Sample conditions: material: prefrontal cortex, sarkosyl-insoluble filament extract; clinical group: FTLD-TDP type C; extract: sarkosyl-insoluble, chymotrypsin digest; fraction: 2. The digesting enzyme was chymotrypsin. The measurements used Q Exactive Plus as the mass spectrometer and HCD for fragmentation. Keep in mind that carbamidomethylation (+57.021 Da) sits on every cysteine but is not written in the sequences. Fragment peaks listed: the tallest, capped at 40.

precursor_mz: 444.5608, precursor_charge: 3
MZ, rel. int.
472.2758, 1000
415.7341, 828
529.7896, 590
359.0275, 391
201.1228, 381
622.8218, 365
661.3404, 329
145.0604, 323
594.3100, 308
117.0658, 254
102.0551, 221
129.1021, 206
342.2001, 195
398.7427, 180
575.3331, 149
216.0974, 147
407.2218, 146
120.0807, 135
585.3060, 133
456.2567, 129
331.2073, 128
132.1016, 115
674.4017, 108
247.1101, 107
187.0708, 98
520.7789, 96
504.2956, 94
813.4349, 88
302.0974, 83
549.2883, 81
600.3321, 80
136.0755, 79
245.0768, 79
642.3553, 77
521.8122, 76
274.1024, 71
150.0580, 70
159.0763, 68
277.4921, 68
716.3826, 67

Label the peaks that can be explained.
y7(2+) at 415.7341; y8(2+) at 472.2758; y9(2+) at 529.7896; y10(2+) at 594.3100; y11(2+) at 622.8218; b2 at 145.0604; b3 at 274.1024; y6-NH3 at 716.3826; y7-NH3 at 813.4349; y7-NH3(2+) at 407.2218; y9-H2O(2+) at 520.7789; y10-H2O(2+) at 585.3060; a2 at 117.0658; internal SA at 159.0763; internal GE at 187.0708; internal ED at 245.0768; internal GED at 302.0974; Imm-E at 102.0551; Imm-F at 120.0807

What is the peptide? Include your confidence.
1. SGEDLPSAPRRF: secure, 99%

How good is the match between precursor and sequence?
That is an error of -1.8 ppm, since the calculated m/z is 444.5616.

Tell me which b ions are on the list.
b2 and b3.

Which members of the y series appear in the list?
y7, y8, y9, y10 and y11.